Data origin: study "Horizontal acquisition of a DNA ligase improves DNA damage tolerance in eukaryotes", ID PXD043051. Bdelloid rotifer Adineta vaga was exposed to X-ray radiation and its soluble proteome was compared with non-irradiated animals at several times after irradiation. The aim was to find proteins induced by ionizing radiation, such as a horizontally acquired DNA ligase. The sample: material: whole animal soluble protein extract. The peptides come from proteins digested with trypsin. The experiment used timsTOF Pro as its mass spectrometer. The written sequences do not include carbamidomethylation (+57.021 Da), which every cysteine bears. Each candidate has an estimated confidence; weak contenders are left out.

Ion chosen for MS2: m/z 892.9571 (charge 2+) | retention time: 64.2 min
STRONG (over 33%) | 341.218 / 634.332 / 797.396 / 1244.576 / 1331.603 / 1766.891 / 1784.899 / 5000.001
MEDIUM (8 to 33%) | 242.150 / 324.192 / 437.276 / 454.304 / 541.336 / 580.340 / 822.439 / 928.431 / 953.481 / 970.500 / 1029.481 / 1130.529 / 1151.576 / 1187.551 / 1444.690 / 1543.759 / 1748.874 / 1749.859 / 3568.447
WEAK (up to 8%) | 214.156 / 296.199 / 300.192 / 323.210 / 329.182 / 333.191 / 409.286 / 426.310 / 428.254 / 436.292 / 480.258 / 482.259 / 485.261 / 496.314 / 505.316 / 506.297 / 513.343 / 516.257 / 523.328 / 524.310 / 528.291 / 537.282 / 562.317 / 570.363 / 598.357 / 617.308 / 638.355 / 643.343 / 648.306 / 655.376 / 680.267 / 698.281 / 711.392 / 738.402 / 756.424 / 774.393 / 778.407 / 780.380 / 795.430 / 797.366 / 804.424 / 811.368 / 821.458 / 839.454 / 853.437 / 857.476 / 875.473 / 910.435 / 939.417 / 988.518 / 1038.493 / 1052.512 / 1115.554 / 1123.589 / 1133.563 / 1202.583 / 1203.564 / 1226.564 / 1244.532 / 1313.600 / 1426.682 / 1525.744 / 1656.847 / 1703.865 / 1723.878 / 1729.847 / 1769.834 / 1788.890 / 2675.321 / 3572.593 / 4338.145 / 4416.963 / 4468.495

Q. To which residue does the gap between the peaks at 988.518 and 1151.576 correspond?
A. A gap of 163.058 fits tyrosine (Y), residue mass 163.063.

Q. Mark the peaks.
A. a2 at 214.156; b2 at 242.150; internal-VLS at 300.192; b3-H2O at 323.210; b3-NH3 at 324.192; y3 at 333.191; b3 at 341.218; a4 at 426.310; b4-H2O at 436.292; b4-NH3 at 437.276; b4 at 454.304; y4 at 480.258; a5 at 513.343; b5-H2O at 523.328; b5-NH3 at 524.310; y5 at 537.282; b5 at 541.336; a6 at 570.363; b6-H2O at 580.340; b6 at 598.357; y6-NH3 at 617.308; y6 at 634.332; b7-NH3 at 638.355; b7 at 655.376; b8 at 756.424; y7 at 797.396; b9-H2O at 839.454; b9 at 857.476; y8-H2O at 910.435; y8 at 928.431; b10-H2O at 970.500; b10 at 988.518; y9 at 1029.481; a11 at 1123.589; y10 at 1130.529; b11-H2O at 1133.563; b11 at 1151.576; y11 at 1187.551; y12-H2O at 1226.564; y12 at 1244.576; y13-H2O at 1313.600; y13 at 1331.603; y14-H2O at 1426.682; y14 at 1444.690; y15-H2O at 1525.744; y15 at 1543.759; y16 at 1656.847; p at 1784.899

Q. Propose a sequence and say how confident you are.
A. QIVLSGGTTMYPGFGTR (prob. 99%)

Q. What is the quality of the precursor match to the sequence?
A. The error is +3.9 ppm, given a calculated m/z of 892.9536.

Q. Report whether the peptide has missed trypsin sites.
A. The peptide contains none.

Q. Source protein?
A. Actin-related protein 2 (EDS130_LOCUS3919, A0A813RLS7, Adineta ricciae), residues 300 to 316 (shared; other genes: 7).